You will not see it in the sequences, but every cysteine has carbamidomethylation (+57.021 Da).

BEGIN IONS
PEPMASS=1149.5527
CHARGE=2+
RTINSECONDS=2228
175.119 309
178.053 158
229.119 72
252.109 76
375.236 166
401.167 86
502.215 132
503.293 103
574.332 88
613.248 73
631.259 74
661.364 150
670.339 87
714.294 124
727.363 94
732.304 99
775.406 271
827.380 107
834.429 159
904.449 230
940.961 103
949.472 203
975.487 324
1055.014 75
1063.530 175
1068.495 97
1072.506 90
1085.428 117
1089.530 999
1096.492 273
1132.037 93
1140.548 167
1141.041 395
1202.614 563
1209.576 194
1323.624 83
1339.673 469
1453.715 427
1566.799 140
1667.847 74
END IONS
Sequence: GDLDTETLNHINAENSAQSLR
ID confidence: 99%
Close rivals: none in contention
Chemical formula: C93H152N30O38; Precursor mass error: +1.1 ppm; Share of listed intensity explained: 95%; Stretches of unproven order: G1-D2, L3-D4, S19-L20
Peak labels: y1+ 175.119; internal-DL 229.119; internal-NH 252.109; y3+ 375.236; b4+ 401.167; b5+ 502.215; y4+ 503.293; y5+ 574.332; b6-H2O+ 613.248; b6+ 631.259; y6+ 661.364; y12++ 670.339; b7-H2O+ 714.294; y13++ 727.363; b7+ 732.304; y7+ 775.406; b8-H2O+ 827.380; y15++ 834.429; y8+ 904.449; y17-NH3++ 940.961; y17++ 949.472; y9+ 975.487; y19-NH3++ 1055.014; y19++ 1063.530; a10+ 1068.495; y10-NH3+ 1072.506; y10+ 1089.530; b10+ 1096.492; prec-H2O++ 1140.548; prec-NH3++ 1141.041; y11+ 1202.614; b11+ 1209.576; b12+ 1323.624; y12+ 1339.673; y13+ 1453.715; y14+ 1566.799; y15+ 1667.847

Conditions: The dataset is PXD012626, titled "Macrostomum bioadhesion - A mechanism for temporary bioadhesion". The biological source of the sample is Macrostomum lignano. Recorded for this sample: strain: DV1; material: tail tissue; extract: deglycosylated. The peptides result from digestion with trypsin. Fragmentation was carried out by HCD, with Q Exactive as the instrument.